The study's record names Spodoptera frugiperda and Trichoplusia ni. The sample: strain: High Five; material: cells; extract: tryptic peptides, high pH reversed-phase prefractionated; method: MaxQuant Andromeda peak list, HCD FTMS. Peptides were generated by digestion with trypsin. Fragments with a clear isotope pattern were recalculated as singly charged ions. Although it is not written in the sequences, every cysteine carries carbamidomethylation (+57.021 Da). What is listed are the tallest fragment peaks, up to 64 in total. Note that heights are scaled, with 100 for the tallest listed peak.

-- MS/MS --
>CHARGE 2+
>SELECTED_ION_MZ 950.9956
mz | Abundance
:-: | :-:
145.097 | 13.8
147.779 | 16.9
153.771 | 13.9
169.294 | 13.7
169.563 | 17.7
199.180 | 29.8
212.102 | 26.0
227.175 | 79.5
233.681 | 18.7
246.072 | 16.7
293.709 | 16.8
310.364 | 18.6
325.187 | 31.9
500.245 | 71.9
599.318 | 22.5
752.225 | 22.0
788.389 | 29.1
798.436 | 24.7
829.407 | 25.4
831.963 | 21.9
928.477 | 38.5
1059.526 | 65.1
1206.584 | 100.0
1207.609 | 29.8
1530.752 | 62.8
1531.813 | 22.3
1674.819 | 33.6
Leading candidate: LLGSPNLFMVETVHSEK, 99%
Chemical formula: C85H137N21O26S | Bonds covered: 8 of 16 | Protein match: Pyridoxal phosphate homeostasis protein (LOC113494698, A0A7E5VKU6) | Protein positions: 102-118 | Organism: Trichoplusia ni | Neutral mass: 1899.977 Da | Order not shown by the fragments: G3-S4, P5-L7, E11-T12, H14-K17
Annotated peaks:
1206.584 y10+
227.175 b2+
500.245 y4+
1059.526 y9+
1530.752 y13+
928.477 y8+
1674.819 y15+
325.187 internal PNL
199.180 a2+
212.102 internal PN
829.407 y7+
599.318 y5+